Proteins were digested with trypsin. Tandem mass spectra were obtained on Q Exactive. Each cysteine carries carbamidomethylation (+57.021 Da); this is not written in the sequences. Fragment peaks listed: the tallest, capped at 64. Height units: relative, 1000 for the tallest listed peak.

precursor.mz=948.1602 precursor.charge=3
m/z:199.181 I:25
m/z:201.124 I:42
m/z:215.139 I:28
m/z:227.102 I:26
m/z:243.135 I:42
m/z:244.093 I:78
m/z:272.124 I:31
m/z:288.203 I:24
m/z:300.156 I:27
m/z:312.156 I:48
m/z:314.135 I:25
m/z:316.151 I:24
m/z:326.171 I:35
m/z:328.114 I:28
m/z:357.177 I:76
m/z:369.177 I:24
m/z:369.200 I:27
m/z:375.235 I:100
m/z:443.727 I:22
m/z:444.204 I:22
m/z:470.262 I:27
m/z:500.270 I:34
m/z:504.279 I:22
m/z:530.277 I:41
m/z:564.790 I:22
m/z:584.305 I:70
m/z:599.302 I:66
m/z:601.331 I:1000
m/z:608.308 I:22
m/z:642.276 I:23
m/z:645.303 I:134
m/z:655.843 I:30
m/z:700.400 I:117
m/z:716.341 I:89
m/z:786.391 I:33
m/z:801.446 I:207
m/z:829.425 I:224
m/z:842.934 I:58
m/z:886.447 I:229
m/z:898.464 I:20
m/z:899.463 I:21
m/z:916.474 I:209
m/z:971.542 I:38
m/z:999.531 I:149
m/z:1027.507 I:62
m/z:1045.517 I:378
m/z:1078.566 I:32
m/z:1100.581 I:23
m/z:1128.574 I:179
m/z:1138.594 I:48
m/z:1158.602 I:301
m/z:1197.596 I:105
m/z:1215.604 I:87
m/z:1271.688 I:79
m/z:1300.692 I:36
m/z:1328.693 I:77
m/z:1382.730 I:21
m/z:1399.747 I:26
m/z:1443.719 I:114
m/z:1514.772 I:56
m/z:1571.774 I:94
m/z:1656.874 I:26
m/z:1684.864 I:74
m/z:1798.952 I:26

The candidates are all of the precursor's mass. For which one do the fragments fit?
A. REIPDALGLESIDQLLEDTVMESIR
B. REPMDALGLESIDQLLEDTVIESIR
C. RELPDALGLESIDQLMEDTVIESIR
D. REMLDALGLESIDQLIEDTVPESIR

The answer is D, REMLDALGLESIDQLIEDTVPESIR. Match counts for b and y ions: 3 for A, 3 for B, 3 for C and 30 for D.

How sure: strong
Assignments: 201.124 = internal-SI | 215.139 = internal-LE-CO | 227.102 = internal-PE | 243.135 = internal-LE | 244.093 = internal-DQ | 288.203 = y2 | 300.156 = internal-LDA | 314.135 = internal-PES | 316.151 = internal-SID | 326.171 = internal-VPE | 357.177 = internal-IDQ | 375.235 = y3 | 443.727 = b8++ | 470.262 = internal-IDQL | 500.270 = b9++ | 504.279 = y4 | 530.277 = b4 | 564.790 = b10++ | 584.305 = y5-NH3 | 599.302 = b11-H2O++ | 601.331 = y5 | 608.308 = b11++ | 645.303 = b5 | 655.843 = b12-H2O++ | 700.400 = y6 | 716.341 = b6 | 786.391 = b14++ | 801.446 = y7 | 829.425 = b7 | 842.934 = b15++ | 886.447 = b8 | 898.464 = y8-H2O | 899.463 = y8-H2O isotope | 916.474 = y8 | 971.542 = a9 | 999.531 = b9 | 1027.507 = y9-H2O | 1045.517 = y9 | 1100.581 = a10 | 1128.574 = b10 | 1158.602 = y10 | 1197.596 = b11-H2O | 1215.604 = b11 | 1271.688 = y11 | 1300.692 = a12 | 1328.693 = b12 | 1382.730 = y12-NH3 | 1399.747 = y12 | 1443.719 = b13 | 1514.772 = y13 | 1571.774 = b14 | 1656.874 = a15 | 1684.864 = b15